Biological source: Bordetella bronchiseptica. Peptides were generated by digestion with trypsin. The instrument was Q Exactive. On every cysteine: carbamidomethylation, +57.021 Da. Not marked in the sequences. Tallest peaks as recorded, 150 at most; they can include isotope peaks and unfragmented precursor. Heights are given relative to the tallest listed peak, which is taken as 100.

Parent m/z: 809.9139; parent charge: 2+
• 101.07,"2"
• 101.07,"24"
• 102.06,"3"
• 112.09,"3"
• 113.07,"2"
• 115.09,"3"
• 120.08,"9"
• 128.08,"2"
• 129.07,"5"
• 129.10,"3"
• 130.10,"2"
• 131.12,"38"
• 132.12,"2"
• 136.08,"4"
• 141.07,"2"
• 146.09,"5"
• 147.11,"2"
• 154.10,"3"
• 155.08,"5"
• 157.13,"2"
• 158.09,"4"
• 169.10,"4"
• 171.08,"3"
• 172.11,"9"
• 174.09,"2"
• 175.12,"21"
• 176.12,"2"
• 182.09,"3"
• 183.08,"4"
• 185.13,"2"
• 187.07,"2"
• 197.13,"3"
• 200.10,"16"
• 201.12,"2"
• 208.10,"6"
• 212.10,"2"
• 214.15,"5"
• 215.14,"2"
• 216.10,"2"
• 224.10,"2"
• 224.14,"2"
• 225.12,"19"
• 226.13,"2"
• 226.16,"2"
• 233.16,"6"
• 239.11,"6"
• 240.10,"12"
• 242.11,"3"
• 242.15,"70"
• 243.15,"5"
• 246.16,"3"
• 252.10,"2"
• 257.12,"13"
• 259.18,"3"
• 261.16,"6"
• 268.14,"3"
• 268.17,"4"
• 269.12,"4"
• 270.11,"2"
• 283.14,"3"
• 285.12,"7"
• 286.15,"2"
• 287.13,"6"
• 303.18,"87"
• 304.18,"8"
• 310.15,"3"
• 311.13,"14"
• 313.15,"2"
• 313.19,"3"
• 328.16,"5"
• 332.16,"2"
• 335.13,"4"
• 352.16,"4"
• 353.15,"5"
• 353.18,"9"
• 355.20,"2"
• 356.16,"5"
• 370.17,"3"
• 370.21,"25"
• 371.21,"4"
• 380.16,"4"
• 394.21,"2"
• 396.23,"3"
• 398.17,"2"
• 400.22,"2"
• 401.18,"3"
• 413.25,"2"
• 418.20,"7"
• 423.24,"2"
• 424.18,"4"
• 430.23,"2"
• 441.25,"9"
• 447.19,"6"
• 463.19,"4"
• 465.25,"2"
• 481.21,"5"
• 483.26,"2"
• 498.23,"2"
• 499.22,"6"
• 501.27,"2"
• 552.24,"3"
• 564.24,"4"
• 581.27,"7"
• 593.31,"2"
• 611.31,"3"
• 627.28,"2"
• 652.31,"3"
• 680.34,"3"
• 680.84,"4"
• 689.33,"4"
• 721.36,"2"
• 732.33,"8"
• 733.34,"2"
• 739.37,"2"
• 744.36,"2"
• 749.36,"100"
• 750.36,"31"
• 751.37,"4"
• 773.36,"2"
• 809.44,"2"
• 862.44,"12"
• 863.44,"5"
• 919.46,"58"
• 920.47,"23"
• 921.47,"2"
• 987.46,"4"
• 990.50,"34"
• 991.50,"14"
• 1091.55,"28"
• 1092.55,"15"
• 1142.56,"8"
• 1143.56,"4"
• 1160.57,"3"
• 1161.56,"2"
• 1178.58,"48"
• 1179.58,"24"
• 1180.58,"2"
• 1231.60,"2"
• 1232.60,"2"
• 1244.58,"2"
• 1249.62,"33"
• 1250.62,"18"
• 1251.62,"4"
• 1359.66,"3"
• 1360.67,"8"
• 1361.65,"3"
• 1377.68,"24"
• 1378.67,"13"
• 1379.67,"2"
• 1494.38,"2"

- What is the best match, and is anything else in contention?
  1. LQQASTAGLPAYDGAR | 0.99

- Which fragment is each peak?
  101.07	imm Q
112.09	imm R-NH3
129.07	internal-AG
136.08	imm Y
158.09	y1-NH3
169.10	internal-PA
172.11	internal-QA-CO
175.12	y1
176.12	y1 isotope
200.10	internal-QA
214.15	a2
224.14	b2-H2O
225.12	b2-NH3
226.13	b2-NH3 isotope
242.15	b2
243.15	b2 isotope
246.16	y2
257.12	internal-QQ
268.17	internal-GLP
269.12	internal-QAS-H2O
286.15	y3-NH3
287.13	internal-QAS
303.18	y3
304.18	y3 isotope
328.16	internal-QQA
332.16	internal-PAY
353.18	b3-NH3
370.21	b3
371.21	b3 isotope
401.18	y4-NH3
413.25	a4
418.20	y4
441.25	b4
447.19	internal-PAYD
564.24	y5-NH3
581.27	y5
611.31	b6-H2O
652.31	y6
680.34	y14-H2O++
680.84	y14-H2O++ isotope
732.33	y7-NH3
733.34	y7-NH3 isotope
739.37	b8-H2O
744.36	y15-H2O++
749.36	y7
750.36	y7 isotope
751.37	y7 2nd isotope
862.44	y8
863.44	y8 isotope
919.46	y9
920.47	y9 isotope
921.47	y9 2nd isotope
990.50	y10
991.50	y10 isotope
1091.55	y11
1092.55	y11 isotope
1160.57	y12-H2O
1161.56	y12-NH3
1178.58	y12
1179.58	y12 isotope
1180.58	y12 2nd isotope
1231.60	y13-H2O
1232.60	y13-H2O isotope
1249.62	y13
1250.62	y13 isotope
1251.62	y13 2nd isotope
1359.66	y14-H2O
1377.68	y14
1378.67	y14 isotope
1379.67	y14 2nd isotope

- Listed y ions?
  y1, y2, y3, y4, y5, y6, y7, y8, y9, y10, y11, y12, y13 and y14.